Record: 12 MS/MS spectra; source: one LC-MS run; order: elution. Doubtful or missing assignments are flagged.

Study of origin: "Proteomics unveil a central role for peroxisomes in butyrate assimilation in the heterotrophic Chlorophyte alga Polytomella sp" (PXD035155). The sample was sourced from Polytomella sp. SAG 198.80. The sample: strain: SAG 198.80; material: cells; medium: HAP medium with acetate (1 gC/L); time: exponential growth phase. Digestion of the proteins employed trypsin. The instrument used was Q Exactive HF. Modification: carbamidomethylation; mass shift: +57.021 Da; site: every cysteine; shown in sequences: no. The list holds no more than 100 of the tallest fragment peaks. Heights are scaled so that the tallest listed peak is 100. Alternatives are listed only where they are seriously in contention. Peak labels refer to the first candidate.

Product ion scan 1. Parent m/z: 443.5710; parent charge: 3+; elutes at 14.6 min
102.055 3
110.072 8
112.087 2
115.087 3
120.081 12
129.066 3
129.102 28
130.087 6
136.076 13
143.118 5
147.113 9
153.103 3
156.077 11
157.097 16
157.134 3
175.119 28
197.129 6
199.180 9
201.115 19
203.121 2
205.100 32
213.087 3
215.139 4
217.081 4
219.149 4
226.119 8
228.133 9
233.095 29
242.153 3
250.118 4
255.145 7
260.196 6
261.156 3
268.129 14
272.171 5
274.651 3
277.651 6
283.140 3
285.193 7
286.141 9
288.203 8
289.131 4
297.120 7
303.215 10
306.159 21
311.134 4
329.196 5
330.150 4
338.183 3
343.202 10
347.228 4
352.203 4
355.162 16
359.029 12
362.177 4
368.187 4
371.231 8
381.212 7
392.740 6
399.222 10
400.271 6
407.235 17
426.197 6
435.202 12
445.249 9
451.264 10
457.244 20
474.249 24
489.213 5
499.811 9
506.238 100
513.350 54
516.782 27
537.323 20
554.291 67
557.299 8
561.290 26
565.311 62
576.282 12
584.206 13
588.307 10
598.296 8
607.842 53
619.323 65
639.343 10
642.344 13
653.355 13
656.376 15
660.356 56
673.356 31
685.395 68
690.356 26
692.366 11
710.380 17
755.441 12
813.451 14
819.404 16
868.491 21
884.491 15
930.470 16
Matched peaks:
mz,ion
175.119,y1 +R
306.159,y2 +M
435.202,y3 +E
506.238,y4 +A
619.323,y5 +I
690.356,y6 +A
819.404,y7 +E
285.193,b3 +GKV
639.343,b6 +PQE
710.380,b7 +A
289.131,y2-NH3
489.213,y4-NH3
692.366,b7-H2O
355.162,internal-PQE
426.197,internal-PQEA
102.055,imm E
112.087,imm R-NH3
Candidate sequences:
* GKVPQEAIAEMR, 0.99

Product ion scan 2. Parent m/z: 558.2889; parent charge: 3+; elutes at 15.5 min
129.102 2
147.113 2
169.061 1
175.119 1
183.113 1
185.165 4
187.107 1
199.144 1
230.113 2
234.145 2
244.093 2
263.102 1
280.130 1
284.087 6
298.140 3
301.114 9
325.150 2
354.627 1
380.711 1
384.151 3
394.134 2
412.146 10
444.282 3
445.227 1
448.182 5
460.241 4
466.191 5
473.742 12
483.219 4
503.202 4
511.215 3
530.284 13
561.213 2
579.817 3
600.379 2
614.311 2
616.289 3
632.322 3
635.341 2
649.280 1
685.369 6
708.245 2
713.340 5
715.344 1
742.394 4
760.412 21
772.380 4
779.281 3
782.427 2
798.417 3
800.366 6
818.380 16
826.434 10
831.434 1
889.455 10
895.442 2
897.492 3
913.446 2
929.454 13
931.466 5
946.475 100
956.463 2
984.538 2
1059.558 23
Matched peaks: none made
Candidate sequences: none found

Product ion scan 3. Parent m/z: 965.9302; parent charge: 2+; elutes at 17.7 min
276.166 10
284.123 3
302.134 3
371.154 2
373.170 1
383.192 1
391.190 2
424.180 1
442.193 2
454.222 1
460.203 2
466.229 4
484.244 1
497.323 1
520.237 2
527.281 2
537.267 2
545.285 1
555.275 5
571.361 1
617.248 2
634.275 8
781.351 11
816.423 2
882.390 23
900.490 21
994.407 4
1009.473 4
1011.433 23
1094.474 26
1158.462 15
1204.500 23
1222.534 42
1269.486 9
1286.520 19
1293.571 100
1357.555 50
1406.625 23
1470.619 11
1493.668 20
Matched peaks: none made
Candidate sequences: not identified

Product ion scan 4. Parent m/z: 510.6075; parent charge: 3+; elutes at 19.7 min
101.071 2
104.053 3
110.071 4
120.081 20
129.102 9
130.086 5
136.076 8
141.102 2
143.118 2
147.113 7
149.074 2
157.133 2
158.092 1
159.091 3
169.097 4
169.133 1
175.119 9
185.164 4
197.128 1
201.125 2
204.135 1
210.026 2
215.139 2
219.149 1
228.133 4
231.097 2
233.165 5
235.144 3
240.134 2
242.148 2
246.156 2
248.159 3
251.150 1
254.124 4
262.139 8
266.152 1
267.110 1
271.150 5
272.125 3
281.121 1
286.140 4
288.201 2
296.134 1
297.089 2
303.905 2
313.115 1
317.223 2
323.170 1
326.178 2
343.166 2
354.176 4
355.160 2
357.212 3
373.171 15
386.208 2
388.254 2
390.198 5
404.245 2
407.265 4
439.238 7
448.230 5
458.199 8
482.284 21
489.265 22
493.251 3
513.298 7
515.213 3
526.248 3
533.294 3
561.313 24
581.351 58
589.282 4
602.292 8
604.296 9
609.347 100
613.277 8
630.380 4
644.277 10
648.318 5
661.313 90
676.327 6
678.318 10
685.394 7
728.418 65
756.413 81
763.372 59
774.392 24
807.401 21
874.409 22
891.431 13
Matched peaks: none made
Candidate sequences: not identified

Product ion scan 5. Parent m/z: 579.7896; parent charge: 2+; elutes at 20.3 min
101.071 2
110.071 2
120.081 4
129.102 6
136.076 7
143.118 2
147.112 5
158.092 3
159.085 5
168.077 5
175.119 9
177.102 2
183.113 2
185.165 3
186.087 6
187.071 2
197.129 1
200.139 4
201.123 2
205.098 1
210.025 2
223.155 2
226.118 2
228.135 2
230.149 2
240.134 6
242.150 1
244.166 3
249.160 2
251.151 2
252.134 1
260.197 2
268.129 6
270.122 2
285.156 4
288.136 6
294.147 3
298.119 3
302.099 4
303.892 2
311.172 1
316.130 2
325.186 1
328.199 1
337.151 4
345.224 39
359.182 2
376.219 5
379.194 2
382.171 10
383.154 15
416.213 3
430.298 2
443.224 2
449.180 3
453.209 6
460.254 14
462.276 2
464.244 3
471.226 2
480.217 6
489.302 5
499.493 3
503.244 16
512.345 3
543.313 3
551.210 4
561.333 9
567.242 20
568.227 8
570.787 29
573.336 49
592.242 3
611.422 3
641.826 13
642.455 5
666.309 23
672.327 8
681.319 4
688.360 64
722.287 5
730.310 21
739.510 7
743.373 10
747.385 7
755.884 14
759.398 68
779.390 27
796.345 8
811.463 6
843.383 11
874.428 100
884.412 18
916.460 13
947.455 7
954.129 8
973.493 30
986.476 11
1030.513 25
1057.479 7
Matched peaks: none made
Candidate sequences: none found

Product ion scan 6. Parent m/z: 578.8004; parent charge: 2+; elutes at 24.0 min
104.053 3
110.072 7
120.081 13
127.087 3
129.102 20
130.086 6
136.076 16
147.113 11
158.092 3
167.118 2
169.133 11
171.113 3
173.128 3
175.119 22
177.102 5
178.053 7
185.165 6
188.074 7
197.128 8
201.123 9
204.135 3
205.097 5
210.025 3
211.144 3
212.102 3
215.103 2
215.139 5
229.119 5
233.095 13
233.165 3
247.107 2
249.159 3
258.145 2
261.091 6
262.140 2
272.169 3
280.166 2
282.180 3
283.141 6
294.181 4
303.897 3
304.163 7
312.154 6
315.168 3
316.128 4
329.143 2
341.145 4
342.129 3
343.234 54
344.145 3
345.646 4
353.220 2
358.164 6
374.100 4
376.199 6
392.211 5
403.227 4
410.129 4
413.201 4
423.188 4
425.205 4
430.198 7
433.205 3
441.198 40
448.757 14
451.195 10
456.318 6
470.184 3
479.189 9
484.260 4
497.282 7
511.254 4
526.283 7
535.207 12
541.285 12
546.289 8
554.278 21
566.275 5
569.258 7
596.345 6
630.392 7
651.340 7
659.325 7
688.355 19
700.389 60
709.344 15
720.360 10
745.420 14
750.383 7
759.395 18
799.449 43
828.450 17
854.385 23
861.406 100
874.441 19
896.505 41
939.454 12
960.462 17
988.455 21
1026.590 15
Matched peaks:
mz,ion
147.113,y1 +K
343.234,y3 +PV
456.318,y4 +I
700.389,y6 +DE
799.449,y7 +V
896.505,y8 +P
448.757,y8^2
261.091,b2 +ME
129.102,y1-H2O
130.086,y1-NH3
233.095,a2
312.154,internal-PVD
344.145,internal-VDE
441.198,internal-EPVD
554.278,internal-PVDEI
104.053,imm M
Candidate sequences:
* MEPVDEIPVK, 0.90

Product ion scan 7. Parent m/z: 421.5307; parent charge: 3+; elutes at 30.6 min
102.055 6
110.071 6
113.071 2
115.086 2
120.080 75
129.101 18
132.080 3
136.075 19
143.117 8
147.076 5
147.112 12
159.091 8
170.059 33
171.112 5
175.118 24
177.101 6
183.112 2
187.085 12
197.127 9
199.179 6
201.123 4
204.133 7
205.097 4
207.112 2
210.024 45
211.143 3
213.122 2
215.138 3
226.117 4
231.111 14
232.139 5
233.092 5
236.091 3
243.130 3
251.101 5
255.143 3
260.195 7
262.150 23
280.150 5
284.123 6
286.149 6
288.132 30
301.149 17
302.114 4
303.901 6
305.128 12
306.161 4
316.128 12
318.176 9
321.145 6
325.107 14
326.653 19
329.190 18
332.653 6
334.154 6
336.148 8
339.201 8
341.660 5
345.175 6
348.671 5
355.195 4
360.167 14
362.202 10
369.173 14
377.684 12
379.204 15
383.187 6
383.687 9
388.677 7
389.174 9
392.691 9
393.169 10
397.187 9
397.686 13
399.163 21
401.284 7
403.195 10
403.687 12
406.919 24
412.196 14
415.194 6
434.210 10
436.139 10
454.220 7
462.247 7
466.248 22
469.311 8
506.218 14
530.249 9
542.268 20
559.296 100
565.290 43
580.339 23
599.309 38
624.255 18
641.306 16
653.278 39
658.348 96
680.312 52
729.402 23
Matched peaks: none made
Candidate sequences: unassigned

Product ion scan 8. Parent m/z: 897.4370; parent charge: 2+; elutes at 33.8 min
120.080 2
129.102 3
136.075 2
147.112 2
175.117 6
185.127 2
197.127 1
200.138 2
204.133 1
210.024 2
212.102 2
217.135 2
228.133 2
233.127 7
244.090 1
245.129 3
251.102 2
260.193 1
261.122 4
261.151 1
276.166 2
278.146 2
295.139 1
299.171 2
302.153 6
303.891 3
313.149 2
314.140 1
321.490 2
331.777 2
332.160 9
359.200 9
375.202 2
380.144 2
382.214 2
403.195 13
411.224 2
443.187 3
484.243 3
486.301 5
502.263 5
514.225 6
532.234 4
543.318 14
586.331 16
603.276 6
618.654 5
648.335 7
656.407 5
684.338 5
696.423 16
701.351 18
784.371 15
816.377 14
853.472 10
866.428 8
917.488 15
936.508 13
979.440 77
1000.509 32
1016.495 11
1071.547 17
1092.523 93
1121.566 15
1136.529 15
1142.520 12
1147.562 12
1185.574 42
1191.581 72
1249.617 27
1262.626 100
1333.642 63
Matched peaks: none made
Candidate sequences: no peptide assigned

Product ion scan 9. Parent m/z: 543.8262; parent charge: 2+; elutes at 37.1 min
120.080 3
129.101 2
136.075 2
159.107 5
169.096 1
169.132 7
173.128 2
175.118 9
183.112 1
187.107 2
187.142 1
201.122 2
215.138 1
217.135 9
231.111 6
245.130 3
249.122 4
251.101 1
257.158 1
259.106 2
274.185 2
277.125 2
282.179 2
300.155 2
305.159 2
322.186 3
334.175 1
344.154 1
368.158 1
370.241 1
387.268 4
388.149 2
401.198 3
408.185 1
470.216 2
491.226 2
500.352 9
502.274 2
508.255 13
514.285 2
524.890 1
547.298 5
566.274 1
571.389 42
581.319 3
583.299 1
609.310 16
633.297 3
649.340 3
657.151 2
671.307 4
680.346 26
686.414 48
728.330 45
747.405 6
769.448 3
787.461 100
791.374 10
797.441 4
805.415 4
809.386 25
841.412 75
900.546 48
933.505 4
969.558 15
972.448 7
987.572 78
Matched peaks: none made
Candidate sequences: none found

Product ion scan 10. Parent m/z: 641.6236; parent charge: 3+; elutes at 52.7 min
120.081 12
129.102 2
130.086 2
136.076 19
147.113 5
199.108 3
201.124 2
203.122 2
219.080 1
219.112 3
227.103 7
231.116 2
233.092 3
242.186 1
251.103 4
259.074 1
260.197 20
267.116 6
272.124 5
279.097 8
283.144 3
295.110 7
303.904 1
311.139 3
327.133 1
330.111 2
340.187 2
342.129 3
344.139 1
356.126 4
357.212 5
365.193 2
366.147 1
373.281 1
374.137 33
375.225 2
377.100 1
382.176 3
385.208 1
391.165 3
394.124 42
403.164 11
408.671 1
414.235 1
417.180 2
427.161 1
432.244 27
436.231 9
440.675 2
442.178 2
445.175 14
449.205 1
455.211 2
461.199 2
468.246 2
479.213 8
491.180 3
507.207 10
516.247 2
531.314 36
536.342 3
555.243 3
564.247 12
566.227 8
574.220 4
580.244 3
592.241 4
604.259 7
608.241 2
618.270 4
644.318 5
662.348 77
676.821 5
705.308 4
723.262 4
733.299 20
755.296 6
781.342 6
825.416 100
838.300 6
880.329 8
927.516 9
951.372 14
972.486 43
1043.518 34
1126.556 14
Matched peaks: none made
Candidate sequences: no reliable match

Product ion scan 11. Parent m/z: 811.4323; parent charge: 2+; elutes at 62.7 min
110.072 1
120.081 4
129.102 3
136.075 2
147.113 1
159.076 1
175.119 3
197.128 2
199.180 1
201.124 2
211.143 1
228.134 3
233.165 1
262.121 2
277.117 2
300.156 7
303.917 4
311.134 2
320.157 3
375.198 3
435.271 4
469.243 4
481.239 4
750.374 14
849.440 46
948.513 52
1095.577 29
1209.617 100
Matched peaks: none made
Candidate sequences: unknown

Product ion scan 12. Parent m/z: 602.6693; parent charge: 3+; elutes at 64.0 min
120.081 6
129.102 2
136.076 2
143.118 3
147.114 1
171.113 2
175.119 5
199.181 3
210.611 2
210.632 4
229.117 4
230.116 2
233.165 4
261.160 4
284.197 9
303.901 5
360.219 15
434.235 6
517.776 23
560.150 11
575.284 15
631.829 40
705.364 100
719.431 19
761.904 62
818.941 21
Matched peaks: none made
Candidate sequences: unassigned